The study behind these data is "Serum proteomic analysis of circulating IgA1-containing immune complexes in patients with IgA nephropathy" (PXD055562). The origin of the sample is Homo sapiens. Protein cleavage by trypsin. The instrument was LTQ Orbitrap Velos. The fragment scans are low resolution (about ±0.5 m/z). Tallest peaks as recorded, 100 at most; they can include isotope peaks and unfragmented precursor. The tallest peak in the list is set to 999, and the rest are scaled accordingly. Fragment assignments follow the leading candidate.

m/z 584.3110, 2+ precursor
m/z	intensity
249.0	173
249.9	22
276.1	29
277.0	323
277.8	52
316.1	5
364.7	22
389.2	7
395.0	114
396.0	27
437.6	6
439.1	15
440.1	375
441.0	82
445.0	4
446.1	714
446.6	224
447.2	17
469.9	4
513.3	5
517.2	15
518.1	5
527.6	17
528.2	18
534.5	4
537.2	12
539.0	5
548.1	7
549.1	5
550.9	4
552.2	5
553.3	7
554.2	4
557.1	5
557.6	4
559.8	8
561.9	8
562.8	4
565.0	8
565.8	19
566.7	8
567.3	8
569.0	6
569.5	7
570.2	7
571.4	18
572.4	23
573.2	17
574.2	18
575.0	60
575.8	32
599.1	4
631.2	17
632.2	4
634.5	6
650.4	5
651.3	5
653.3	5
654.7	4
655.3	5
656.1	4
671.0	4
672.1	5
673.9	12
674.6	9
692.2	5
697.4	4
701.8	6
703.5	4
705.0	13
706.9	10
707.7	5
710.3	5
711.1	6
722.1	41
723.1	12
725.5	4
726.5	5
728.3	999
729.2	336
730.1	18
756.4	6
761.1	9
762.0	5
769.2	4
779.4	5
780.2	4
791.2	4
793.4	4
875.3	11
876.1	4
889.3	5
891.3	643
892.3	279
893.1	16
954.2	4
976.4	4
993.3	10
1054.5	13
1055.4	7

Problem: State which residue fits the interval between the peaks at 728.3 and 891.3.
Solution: Observed 163.0, residue mass 163.1, matched to tyrosine (Y).

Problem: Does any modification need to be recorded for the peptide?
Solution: No modification to report.

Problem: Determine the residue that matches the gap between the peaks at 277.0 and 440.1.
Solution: Gap of 163.1 observed, consistent with residue mass 163.1 for tyrosine (Y).

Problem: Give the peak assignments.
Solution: y(2) +TR (276.1), y(4) +GL (446.1), y(7) +PNA (728.3), y(7)²⁺ (364.7), y(8) +Y (891.3), y(8)²⁺ (446.6), b(2) +LY (277.0), b(3) +Y (440.1), b(6) +PNA (722.1), a(2) (249.0), parent-H2O²⁺ (575.0), b(3)+i (441.0), b(6)+i (723.1), y(7)+i (729.2)

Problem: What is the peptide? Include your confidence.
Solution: LYYPNAGLTR
Est. probability: 99%

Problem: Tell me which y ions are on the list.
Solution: y2, y4, y7 and y8.

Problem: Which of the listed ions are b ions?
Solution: b2, b3 and b6.

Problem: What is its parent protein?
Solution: Apolipoprotein(a) (LPA, P08519), residues 1425 to 1434.